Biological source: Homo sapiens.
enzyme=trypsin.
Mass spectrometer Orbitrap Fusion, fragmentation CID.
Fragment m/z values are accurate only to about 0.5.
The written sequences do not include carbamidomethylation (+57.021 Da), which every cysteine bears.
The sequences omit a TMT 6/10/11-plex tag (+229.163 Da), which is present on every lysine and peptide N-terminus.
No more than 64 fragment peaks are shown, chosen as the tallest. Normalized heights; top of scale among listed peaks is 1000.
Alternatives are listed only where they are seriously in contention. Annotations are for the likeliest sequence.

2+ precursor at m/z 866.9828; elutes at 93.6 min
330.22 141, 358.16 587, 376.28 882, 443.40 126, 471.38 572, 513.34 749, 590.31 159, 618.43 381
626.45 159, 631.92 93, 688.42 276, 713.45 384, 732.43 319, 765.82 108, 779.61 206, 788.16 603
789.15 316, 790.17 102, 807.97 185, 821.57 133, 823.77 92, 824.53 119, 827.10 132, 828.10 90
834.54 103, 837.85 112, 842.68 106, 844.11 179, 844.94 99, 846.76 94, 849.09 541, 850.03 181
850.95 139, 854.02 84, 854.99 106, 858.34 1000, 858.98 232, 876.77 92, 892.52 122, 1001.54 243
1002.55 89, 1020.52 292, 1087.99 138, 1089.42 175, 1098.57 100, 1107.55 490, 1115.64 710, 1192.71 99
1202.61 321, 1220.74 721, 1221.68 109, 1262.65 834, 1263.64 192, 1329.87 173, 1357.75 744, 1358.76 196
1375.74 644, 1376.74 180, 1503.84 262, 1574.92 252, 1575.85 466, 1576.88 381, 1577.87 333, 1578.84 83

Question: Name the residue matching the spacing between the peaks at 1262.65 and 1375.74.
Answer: The spacing comes out at 113.09. That corresponds to leucine or isoleucine (L/I), residue mass 113.08.

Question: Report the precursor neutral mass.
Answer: 1731.951 Da = 2 × (m/z − 1.00728).

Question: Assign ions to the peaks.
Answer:
| m/z | ion |
|---|---|
| 858.34 | p-H2O^2 |
| 376.28 | y1 |
| 1262.65 | y8 |
| 513.34 | y2 |
| 1357.75 | b9 |
| 1220.74 | b8 |
| 1115.64 | y7 |
| 1375.74 | y9 |
| 358.16 | b1 |
| 471.38 | b2 |
| 1107.55 | b7 |
| 713.45 | y4 |
| 618.43 | b3 |
| 1202.61 | b8-H2O |
| 732.43 | b4 |
| 1020.52 | b6 |
| 688.42 | y9^2 |
| 1001.54 | y6 |
| 1263.64 | y8 13C |
| 1376.74 | y9 13C |
| 626.45 | y3 |
| 590.31 | a3 |
| 330.22 | a1 |
| 443.40 | a2 |
| 892.52 | b5 |
| 824.53 | y5-NH3 |
| 1221.68 | b8 13C |
| 1098.57 | y7-NH3 |
| 631.92 | y8^2 |

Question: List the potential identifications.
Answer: QLFNCQSLHK [99%]